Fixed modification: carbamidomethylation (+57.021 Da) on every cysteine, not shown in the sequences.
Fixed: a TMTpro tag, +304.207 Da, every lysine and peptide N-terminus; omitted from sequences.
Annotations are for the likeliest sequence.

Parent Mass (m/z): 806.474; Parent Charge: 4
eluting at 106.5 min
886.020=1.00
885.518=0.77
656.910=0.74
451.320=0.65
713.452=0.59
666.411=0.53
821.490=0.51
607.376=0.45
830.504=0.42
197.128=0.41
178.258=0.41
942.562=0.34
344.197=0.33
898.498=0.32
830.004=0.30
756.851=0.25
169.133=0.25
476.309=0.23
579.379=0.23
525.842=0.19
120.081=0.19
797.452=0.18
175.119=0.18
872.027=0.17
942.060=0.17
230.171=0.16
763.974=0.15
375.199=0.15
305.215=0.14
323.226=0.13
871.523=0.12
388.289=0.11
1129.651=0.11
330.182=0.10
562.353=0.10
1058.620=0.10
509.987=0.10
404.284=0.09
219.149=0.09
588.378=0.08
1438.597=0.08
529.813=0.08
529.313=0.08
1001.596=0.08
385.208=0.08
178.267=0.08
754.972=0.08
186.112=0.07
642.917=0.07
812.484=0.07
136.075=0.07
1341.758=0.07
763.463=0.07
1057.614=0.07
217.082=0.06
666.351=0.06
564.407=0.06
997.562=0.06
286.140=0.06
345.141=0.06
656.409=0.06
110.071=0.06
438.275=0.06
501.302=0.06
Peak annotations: 451.320 (y1), 579.379 (y2), 666.411 (y3), 797.452 (y4), 898.498 (y5), 997.562 (y6), 404.284 (b1), 476.309 (b3++), 525.842 (b4++), 607.376 (b5++), 656.910 (b6++), 713.452 (b7++), 763.974 (b8++), 821.490 (b9++), 885.518 (b10++), 942.060 (b11++), 562.353 (y2-NH3), 754.972 (b8-H2O++), 812.484 (b9-H2O++), 169.133 (int PV-CO), 197.128 (int PV), 217.082 (int TD), 344.197 (int PVF), 345.141 (int TDQ), 438.275 (int QIPV), 120.081 (imm. F), 136.075 (imm. Y), 305.215 (cleaved tag), 886.020 (b10++ isotope), 942.562 (b11++ isotope)
Candidate: VKDVYVITDQIPVFVTMSQK (99%)
Formula: C130[13C]21H247N27[15N]6O40S | Calculated monoisotopic mass: 3221.8555 Da | Cleavages seen: 16 of 19 | From protein: Transmembrane glycoprotein NMB (Gpnmb, Q99P91) | Position in protein: 226-245 | Precursor neutral mass: 3221.867 Da | Stretches of unproven order: K2-D3, P12-F14

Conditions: The sample was prepared from Mus musculus. Recorded for this sample: material: heart. Digestion protease: trypsin. MS instrument: Orbitrap Fusion Lumos | fragmentation: HCD.